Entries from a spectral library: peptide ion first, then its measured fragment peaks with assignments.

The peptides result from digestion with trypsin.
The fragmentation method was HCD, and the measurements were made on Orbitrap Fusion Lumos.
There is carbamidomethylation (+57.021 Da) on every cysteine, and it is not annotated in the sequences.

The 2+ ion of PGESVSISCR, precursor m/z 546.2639
127.088 14 a2
155.083 56 b2
158.093 2 y1-NH3
159.114 3
167.083 5
175.120 11 y1
187.073 3 int. GE
199.073 2 int. ES-H2O
215.140 3
217.083 3 int. ES
248.071 5 int. SC
256.095 3 int. GES-H2O
256.131 13 a3
274.105 7 int. GES
284.126 46 b3
318.125 7 y2-NH3
323.173 4
335.152 5 y2
343.164 4 a4
353.148 22 b4-H2O
371.158 25 b4
372.157 3
405.157 14 y3-NH3
422.184 24 y3
424.224 5
442.233 9 a5
452.216 7 b5-H2O
470.227 3 b5
535.269 19 y4
537.260 6 parent-H2O^2+
604.291 3 y5-H2O
605.277 4 y5-NH3
622.301 100 y5
721.370 34 y6
790.392 4 y7-H2O
808.402 64 y7
919.437 5 y8-H2O
937.446 32 y8
976.458 10 y9-H2O
994.467 94 y9
Probability: 99%